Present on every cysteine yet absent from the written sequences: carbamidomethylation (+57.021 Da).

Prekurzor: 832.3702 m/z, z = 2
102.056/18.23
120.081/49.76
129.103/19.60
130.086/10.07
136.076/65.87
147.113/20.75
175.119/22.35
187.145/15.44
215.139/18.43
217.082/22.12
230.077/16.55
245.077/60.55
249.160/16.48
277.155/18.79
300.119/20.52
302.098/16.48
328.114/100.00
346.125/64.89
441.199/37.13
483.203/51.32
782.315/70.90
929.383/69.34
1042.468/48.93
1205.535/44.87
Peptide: unknown
Precursor neutral mass: 1662.726 Da

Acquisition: Source species: Rattus norvegicus. Scent marks, urine or clitoral gland extracts diluted in 25 mM ammonium bicarbonate, in-solution trypsin digestion; nanoLC C18 (50 cm) 3-40% acetonitrile gradient, Q Exactive or Q Exactive HF, DDA top-10 HCD, label-free quantification. Proteins were cut into peptides with trypsin.